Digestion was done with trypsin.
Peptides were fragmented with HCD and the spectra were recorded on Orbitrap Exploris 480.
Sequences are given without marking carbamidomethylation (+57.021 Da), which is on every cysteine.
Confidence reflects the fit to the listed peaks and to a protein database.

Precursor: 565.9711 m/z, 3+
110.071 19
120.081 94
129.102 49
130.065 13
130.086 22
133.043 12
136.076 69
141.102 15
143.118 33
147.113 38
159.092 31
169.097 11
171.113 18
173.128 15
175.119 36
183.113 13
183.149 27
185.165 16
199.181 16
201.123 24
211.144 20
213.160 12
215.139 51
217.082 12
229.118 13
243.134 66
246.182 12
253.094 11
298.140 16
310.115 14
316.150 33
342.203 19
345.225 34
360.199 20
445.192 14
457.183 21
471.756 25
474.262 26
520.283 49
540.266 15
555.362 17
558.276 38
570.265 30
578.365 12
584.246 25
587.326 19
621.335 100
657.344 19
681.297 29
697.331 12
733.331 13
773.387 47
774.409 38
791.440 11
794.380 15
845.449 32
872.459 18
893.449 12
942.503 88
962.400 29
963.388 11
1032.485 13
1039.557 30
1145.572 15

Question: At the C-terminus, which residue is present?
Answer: Lysine (K)

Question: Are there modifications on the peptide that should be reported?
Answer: None to report.

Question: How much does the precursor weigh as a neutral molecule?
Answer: (m/z − 1.00728) × 3 = 1694.891 Da.

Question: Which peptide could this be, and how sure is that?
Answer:
#1 LEVTDVPPAWNDIVK, high

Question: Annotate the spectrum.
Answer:
  129.102 y1-H2O
  130.086 y1-NH3
  147.113 y1
  159.092 W immonium
  215.139 a2
  243.134 b2
  246.182 y2
  298.140 internal VTD-H2O
  316.150 internal VTD
  342.203 b3
  445.192 internal EVTD
  471.756 y8^2+
  520.283 y9^2+
  540.266 b5-H2O
  558.276 b5
  584.246 internal PAWND
  657.344 b6
  681.297 internal PPAWND
  697.331 internal PAWNDI
  774.409 y6
  845.449 y7
  942.503 y8
  1039.557 y9

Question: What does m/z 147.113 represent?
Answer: The signal at m/z 147.113 corresponds to y1, namely the last residue (K), charge 1+.

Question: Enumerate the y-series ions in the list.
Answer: y1, y2, y6, y7, y8 and y9.

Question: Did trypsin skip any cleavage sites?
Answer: Missed cleavages: none.

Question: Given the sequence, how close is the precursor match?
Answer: Theoretical m/z 565.9699; mass error +2.1 ppm.